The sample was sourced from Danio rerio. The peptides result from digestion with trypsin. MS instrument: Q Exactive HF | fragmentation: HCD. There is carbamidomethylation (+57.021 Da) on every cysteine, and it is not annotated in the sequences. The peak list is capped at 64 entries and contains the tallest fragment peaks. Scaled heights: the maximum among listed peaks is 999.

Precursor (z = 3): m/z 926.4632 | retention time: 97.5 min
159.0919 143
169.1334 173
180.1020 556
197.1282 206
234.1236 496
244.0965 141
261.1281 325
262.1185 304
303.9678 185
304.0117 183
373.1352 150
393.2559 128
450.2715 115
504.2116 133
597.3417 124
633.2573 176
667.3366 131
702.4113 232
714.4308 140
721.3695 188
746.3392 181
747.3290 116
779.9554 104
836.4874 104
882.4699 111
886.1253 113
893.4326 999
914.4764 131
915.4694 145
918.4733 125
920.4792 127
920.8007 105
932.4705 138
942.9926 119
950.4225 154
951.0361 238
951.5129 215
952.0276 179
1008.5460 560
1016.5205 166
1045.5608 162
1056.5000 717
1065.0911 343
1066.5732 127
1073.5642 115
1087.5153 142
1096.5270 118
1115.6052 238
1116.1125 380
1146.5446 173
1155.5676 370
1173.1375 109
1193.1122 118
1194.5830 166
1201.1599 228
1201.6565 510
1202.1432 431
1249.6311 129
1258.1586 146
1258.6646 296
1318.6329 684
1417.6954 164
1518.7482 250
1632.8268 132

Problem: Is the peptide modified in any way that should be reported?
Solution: Yes, as follows: oxidation on M2.

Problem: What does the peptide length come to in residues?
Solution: 23 residues long.

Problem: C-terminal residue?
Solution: Lysine, written K.

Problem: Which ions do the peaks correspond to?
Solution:
* 197.1282 = b2-64
* 261.1281 = b2
* 373.1352 = internal NEE
* 504.2116 = b4
* 633.2573 = b5
* 667.3366 = y5
* 746.3392 = b6
* 747.3290 = internal PENDYK
* 893.4326 = y7
* 914.4764 = y15^2
* 920.8007 = precursor-17^3
* 942.9926 = y16^2
* 950.4225 = b8
* 1016.5205 = y17^2
* 1056.5000 = y8
* 1146.5446 = b10
* 1155.5676 = y9
* 1193.1122 = y20-18^2
* 1318.6329 = y10
* 1417.6954 = y11
* 1518.7482 = y12

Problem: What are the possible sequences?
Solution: IM[Oxidation]NEEIFGPVLTVYVYPENDYKK [firm, 99%]

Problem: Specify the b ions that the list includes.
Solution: b2, b4, b5, b6, b8 and b10.

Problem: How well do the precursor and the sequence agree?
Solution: m/z calculated: 926.4629. Resulting error: +0.3 ppm.

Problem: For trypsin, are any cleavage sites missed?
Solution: The peptide has 1, after K22.